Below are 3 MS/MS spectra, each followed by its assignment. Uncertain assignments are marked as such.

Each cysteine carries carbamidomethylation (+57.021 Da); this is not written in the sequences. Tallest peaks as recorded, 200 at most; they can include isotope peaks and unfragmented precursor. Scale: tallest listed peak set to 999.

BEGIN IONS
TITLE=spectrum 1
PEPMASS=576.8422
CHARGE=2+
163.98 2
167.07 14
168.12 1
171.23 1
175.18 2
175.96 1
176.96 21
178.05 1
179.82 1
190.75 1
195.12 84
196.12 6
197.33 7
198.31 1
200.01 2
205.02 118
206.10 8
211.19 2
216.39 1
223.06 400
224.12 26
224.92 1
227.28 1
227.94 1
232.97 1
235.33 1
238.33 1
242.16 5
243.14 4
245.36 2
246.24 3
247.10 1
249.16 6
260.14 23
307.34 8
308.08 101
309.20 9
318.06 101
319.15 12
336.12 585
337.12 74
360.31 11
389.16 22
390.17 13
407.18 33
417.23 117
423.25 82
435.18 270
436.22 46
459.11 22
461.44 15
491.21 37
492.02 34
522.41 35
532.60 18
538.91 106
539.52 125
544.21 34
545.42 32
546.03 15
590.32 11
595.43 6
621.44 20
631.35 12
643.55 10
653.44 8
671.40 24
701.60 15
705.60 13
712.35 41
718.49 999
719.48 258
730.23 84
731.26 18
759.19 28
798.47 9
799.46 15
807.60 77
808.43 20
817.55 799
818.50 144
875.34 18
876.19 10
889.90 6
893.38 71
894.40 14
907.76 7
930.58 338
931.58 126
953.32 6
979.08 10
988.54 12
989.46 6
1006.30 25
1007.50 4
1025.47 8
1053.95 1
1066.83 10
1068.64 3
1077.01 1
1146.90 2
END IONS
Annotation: 260.14 [y2]; 423.25 [y3]; 522.41 [y4]; 621.44 [y5]; 718.49 [y6]; 817.55 [y7]; 930.58 [y8]; 223.06 [b2]; 336.12 [b3]; 435.18 [b4]; 893.38 [b8]; 205.02 [b2-H2O]; 318.06 [b3-H2O]; 417.23 [b4-H2O]; 712.35 [b7-H2O]; 195.12 [a2]; 308.08 [a3]; 407.18 [a4]; 436.22 [b4 isotope]; 719.48 [y6 isotope]; 818.50 [y7 isotope]; 894.40 [b8 isotope]; 931.58 [y8 isotope]
Call: [Formyl]-GHIVPVVYLK
Conf.: 0.70

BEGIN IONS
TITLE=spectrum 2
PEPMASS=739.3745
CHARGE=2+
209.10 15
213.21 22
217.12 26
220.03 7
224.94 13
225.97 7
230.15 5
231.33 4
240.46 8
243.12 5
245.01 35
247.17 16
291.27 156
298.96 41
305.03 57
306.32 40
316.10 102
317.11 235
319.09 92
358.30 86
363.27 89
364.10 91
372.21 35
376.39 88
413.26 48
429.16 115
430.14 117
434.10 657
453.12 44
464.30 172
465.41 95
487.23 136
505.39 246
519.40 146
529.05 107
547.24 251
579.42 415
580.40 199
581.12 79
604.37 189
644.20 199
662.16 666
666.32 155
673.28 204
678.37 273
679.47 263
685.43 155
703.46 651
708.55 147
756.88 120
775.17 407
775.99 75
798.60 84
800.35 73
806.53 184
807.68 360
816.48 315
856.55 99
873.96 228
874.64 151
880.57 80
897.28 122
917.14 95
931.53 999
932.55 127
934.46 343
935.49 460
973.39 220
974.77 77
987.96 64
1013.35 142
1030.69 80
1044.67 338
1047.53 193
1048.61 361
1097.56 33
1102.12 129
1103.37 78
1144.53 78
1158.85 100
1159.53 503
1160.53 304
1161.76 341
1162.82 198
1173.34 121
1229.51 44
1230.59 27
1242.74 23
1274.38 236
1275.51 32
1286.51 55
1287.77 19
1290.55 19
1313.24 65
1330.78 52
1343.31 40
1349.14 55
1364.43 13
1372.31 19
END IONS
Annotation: 305.03 [y3]; 376.39 [y4]; 505.39 [y5]; 604.37 [y6]; 703.46 [y7]; 816.48 [y8]; 931.53 [y9]; 1044.67 [y10]; 1159.53 [y11]; 319.09 [b2]; 434.10 [b3]; 547.24 [b4]; 662.16 [b5]; 775.17 [b6]; 973.39 [b8]; 1173.34 [b10]; 1274.38 [b11]; 487.23 [y5-H2O]; 685.43 [y7-H2O]; 529.05 [b4-H2O]; 644.20 [b5-H2O]; 291.27 [a2]; 775.99 [b6 isotope]; 932.55 [y9 isotope]; 1160.53 [y11 isotope]; 1275.51 [b11 isotope]
Call: [Delta:H(2)C(2)]-EYDIDIVVEATGK
Conf.: 0.90
PTMs: an acetaldehyde adduct on the N-terminus
Bonds covered: 10 of 12
From protein: Glyceraldehyde-3-phosphate dehydrogenase 2 (gapB, O34425)
Location: 87-99
Organism: Bacillus subtilis

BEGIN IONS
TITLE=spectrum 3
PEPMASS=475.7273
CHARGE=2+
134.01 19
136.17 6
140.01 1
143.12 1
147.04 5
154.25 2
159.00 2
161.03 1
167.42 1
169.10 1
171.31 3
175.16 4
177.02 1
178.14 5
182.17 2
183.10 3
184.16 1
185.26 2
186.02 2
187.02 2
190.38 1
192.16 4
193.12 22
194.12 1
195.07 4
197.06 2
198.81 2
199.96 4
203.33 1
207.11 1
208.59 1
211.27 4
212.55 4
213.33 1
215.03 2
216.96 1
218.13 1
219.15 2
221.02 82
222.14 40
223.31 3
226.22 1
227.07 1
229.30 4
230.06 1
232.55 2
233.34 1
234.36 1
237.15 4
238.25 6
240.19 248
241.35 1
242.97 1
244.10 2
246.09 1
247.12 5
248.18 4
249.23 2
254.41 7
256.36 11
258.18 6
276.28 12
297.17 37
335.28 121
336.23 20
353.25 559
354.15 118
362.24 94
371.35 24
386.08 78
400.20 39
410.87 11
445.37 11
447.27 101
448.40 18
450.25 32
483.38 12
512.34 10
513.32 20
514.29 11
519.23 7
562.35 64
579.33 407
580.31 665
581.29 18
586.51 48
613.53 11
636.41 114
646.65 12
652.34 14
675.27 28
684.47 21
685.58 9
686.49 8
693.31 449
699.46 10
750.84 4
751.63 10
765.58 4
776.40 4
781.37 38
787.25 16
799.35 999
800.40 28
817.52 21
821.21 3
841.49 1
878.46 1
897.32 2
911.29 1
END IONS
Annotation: 297.17 [y2]; 354.15 [y3]; 580.31 [y5]; 693.31 [y6]; 371.35 [b3]; 817.52 [b7]; 562.35 [y5-H2O]; 675.27 [y6-H2O]; 240.19 [b2-H2O]; 353.25 [b3-H2O]; 450.25 [b4-H2O]; 579.33 [b5-H2O]; 636.41 [b6-H2O]; 581.29 [y5 isotope]
Call: EKLPEGYD
Conf.: 0.99
PTMs: none
Bonds covered: 5 of 7
From protein: Methyl-accepting chemotaxis protein McpB (mcpB, P39215)
Location: 127-134
Organism: Bacillus subtilis

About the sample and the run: The origin of the sample is Bacillus subtilis subsp. subtilis str. 168. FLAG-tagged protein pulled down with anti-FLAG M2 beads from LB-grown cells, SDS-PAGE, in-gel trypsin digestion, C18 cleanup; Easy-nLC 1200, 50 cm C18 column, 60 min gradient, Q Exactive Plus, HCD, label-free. The peptides result from digestion with trypsin. Instrument for these spectra: Q Exactive Plus. Fragment masses are of low resolution, good to about 0.5 m/z.